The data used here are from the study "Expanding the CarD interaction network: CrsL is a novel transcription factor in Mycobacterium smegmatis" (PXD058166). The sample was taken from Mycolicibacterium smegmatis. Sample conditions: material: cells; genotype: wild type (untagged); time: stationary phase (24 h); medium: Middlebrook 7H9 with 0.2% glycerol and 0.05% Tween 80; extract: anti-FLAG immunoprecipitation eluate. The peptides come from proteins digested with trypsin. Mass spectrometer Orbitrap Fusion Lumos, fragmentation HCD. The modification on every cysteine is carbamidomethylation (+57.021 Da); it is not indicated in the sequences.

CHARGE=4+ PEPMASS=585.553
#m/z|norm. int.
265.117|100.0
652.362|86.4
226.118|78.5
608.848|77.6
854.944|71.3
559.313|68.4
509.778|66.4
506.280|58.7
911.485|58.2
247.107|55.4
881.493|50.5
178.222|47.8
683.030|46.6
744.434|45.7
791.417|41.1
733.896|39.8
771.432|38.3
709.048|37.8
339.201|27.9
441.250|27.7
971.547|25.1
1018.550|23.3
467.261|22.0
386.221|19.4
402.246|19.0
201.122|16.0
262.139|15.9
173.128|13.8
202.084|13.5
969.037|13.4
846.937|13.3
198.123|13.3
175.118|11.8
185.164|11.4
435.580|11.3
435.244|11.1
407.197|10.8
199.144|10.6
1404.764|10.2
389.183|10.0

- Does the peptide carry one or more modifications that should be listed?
  No, there is none to report.

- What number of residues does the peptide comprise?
  20 residues.

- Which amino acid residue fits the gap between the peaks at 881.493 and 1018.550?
  The gap is 137.057, which matches histidine (H), residue mass 137.059.

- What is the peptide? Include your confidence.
  EYPQLGANYSVVHHTQLLNR (prob. 0.99)

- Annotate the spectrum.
  y1 at 175.118, y3 at 402.246, y6 at 744.434, y7 at 881.493, y7++ at 441.250, y8 at 1018.550, y8++ at 509.778, y9++ at 559.313, y10++ at 608.848, y11++ at 652.362, y11+++ at 435.244, y12++ at 733.896, y15++ at 854.944, y16++ at 911.485, y18+++ at 683.030, a2 at 265.117, internal-PQ-CO at 198.123, internal-VV at 199.144, internal-PQ at 226.118, internal-PQL at 339.201, internal-YPQ at 389.183, internal-PQLGA at 467.261, y11+++ iso1 at 435.580

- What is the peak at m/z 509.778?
  The signal at m/z 509.778 is annotated y8++: the last 8 residues (HHTQLLNR), charge 2+.

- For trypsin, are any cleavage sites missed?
  No missed cleavages.

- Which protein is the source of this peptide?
  Iron-sulfur-binding reductase (MSMEI_0673, I7FE09), residues 591 to 610.

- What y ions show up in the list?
  y1, y3, y6, y7, y8, y9, y10, y11, y12, y15, y16 and y18.